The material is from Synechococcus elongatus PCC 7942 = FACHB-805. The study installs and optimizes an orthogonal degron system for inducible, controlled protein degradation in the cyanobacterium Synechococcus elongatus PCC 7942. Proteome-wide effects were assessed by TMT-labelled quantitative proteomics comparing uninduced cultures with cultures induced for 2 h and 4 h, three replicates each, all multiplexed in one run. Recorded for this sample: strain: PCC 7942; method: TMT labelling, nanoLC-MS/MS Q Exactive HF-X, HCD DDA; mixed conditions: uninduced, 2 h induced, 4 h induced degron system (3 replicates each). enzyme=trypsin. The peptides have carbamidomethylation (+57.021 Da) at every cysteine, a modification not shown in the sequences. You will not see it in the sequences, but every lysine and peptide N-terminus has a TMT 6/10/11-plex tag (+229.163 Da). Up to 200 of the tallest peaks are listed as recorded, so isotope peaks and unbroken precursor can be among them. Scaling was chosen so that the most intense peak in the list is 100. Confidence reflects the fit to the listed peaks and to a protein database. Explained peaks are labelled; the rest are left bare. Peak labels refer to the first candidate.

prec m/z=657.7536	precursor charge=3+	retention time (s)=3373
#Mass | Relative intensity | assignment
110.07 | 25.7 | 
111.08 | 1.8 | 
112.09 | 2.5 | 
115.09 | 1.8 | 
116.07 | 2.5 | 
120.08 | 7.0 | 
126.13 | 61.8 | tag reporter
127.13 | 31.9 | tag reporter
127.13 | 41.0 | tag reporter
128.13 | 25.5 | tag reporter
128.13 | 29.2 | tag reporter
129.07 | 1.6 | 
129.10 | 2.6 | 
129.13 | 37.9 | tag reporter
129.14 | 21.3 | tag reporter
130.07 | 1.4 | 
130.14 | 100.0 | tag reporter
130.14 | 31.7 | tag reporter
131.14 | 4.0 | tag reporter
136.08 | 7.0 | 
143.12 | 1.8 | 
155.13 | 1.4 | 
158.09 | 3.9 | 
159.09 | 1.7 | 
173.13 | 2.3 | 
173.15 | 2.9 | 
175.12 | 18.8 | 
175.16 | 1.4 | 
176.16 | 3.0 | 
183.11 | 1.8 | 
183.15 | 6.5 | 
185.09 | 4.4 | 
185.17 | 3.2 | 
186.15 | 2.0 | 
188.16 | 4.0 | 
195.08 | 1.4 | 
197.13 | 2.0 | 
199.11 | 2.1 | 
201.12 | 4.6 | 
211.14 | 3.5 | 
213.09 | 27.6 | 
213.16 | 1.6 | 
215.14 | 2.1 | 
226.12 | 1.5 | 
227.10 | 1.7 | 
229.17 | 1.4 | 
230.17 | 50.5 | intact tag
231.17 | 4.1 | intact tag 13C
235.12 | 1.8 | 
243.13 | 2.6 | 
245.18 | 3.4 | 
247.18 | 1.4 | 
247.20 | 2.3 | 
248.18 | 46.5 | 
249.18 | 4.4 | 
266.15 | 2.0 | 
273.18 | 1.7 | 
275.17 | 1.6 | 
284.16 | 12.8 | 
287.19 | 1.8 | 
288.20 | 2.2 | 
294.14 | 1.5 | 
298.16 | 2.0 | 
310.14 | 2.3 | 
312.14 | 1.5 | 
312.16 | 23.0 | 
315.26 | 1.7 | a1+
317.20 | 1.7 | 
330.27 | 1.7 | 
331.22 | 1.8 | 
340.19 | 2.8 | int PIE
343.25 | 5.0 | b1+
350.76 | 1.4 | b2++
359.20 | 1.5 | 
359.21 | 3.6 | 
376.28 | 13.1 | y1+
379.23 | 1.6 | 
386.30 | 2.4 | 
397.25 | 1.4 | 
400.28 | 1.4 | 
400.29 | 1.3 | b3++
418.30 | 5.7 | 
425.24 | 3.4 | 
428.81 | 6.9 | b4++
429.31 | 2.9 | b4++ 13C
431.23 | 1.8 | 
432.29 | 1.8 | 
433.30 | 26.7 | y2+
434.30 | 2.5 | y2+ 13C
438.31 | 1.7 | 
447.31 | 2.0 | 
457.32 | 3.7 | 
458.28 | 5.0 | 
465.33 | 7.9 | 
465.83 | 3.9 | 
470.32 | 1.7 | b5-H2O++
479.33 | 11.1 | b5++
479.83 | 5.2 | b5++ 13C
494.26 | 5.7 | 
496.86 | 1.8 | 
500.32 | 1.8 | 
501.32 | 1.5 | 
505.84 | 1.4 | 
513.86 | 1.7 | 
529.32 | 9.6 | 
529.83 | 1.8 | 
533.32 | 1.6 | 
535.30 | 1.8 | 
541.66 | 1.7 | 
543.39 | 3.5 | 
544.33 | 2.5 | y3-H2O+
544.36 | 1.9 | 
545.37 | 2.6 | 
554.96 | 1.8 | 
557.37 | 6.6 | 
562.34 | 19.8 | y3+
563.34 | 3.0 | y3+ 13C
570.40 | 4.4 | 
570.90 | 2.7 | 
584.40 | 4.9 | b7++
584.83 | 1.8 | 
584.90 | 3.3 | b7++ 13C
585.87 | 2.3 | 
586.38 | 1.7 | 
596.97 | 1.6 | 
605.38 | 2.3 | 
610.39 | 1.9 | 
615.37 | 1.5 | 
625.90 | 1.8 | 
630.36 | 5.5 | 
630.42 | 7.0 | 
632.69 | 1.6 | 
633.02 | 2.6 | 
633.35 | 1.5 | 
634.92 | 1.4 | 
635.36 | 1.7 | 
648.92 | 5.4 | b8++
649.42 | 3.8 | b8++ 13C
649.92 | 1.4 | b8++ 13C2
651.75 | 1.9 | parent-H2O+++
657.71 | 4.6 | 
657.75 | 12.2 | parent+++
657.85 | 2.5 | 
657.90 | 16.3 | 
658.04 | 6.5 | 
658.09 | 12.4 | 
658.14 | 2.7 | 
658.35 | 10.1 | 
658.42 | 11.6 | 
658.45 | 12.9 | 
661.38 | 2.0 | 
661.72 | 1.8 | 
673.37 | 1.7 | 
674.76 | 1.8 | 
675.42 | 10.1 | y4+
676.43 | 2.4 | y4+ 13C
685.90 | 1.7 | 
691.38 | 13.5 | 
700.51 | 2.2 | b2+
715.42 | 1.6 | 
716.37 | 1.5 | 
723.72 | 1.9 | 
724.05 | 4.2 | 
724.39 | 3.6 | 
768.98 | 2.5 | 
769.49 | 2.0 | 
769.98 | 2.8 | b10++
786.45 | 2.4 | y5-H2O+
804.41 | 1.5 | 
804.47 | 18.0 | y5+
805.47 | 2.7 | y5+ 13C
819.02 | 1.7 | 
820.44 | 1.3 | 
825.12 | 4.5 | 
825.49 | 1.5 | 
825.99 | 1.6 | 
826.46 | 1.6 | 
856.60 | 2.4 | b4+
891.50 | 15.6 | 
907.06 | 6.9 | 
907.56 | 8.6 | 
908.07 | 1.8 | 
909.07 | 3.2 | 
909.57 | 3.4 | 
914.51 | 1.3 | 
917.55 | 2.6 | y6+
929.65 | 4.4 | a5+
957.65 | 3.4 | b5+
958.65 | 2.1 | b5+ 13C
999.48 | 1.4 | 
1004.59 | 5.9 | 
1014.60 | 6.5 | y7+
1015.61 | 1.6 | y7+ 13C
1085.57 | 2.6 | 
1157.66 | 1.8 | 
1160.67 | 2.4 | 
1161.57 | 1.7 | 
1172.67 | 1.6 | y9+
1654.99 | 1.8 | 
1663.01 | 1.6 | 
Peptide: LKVGTPIELEGK
Certainty: confident, 99%
Runners-up: n/a
Modified residues: only the fixed ones; Formula: C82[13C]12H162N17[15N]3O24; Precursor error: +0.3 ppm; Matched intensity: 51%; Bonds covered: 11 of 11; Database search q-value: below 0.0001; From protein: DUF4330 domain-containing protein (Synpcc7942_1932, Q31LV7); Protein positions: 150-161; Taxon: Synechococcus elongatus; Measured neutral mass: 1970.239 Da; Order taken from the database: none